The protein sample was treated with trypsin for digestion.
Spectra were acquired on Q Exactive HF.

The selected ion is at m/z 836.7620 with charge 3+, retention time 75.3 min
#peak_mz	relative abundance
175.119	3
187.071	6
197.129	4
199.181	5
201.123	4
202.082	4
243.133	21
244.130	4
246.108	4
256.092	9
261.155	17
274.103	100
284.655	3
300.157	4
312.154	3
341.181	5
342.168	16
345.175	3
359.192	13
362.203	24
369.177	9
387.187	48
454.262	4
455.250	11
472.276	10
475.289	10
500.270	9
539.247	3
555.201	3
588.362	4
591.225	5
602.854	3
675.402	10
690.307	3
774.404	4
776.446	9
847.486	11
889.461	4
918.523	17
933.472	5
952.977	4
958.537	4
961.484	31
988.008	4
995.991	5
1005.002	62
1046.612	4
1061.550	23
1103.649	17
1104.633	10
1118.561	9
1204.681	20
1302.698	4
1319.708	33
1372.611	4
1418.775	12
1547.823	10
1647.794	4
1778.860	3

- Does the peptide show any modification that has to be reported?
  No modification to report.

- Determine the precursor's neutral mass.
  A neutral mass of 2507.264 Da follows from (m/z − 1.00728) × 3.

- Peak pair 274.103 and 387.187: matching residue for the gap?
  With a residue mass of 113.084, leucine or isoleucine (L/I) matches the gap of 113.084.

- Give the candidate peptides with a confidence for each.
  SGELLSGSTEEVDTGKAATSLLTNK (99%)

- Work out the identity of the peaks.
  y(2) (261.16), y(3) (362.20), y(4) (475.29), y(5) (588.36), y(6) (675.40), y(7) (776.45), y(8) (847.49), y(9) (918.52), y(10) (1046.61), y(11) (1103.65), y(12) (1204.68), y(12) 2+ (602.85), y(13) (1319.71), y(14) (1418.78), y(15) (1547.82), y(15) 2+ (774.40), y(17) 2+ (889.46), y(19) 2+ (961.48), y(20) 2+ (1005.00), y(21) 2+ (1061.55), b(3) (274.10), b(4) (387.19), b(5) (500.27), y(2)-NH3 (244.13), y(3)-NH3 (345.18), y(13)-NH3 (1302.70), y(19)-NH3 2+ (952.98), y(20)-H2O 2+ (995.99), b(3)-H2O (256.09), b(4)-H2O (369.18), a(3) (246.11), a(4) (359.19), a(5) (472.28), internal-GE (187.07), internal-LS (201.12), internal-EL (243.13), internal-GEL (300.16)

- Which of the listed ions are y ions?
  y2, y3, y4, y5, y6, y7, y8, y9, y10, y11, y12, y13, y14, y15, y17, y19, y20 and y21.

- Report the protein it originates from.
  DUF4230 domain-containing protein (IGS65_009365, A0AAX1K285), residues 141 to 165.

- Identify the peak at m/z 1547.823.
  That's y(15) at m/z 1547.823, in other words the last 15 residues (EVDTGKAATSLLTNK), charge 1+.

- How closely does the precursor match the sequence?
  The computed m/z is 836.7607; the error is therefore +1.6 ppm.